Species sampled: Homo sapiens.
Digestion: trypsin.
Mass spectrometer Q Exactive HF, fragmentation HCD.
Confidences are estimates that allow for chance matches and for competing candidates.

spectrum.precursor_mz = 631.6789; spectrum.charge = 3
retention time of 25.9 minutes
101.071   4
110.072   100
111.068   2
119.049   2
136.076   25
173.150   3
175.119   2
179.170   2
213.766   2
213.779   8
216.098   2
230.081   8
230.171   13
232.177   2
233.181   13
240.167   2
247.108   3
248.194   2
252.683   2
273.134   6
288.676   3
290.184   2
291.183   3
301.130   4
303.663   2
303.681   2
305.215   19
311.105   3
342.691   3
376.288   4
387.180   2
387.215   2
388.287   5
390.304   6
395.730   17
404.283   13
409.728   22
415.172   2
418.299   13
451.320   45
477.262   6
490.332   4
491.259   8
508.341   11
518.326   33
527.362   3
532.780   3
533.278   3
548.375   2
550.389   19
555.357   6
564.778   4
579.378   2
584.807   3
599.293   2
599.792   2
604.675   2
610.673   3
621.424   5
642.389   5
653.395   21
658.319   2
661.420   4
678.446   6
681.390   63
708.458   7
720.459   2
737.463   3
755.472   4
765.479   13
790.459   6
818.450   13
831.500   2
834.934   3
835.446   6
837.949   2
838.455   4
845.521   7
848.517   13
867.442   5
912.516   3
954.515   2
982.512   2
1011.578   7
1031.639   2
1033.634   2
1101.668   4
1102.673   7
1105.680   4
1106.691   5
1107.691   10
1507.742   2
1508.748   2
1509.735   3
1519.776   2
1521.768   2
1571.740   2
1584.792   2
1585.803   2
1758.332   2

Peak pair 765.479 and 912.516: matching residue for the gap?
The gap amounts to 147.037; the matching residue is methionine (M) with oxidation at residue mass 147.035.

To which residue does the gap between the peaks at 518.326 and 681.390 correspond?
They sit 163.064 apart, and that matches tyrosine (Y) (residue mass 163.063).

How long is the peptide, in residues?
The peptide is 10 residues long.

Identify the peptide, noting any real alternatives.
[TMTpro]-VNYHYM[Oxidation]SQVK[TMTpro], probability 0.99

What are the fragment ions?
imm. Q at 101.071; imm. H at 110.072; imm. Y at 136.076; internal SQ at 216.098; internal YH-28 at 273.134; internal YH at 301.130; cleaved tag at 305.215; internal YM[Oxidation] at 311.105; a1 at 376.288; b1 at 404.283; b4^2 at 409.728; internal NYH at 415.172; y1 at 451.320; a2 at 490.332; b5^2 at 491.259; b2 at 518.326; y2 at 550.389; b6^2 at 564.778; b7-18^2 at 599.293; b7-18^2 13C at 599.792; a3 at 653.395; y3-17 at 661.420; y3 at 678.446; b3 at 681.390; y4 at 765.479; a4 at 790.459; b4 at 818.450; y5-64 at 848.517; y5 at 912.516; y6-64 at 1011.578

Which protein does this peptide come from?
Dual E2 ubiquitin-conjugating enzyme/E3 ubiquitin-protein ligase BIRC6 (BIRC6, Q9NR09), residues 4555 to 4564.

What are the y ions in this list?
y1, y2, y3, y4 and y5.

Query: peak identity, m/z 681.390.
m/z 681.390: b3, the first 3 residues (VNY), charge 1+.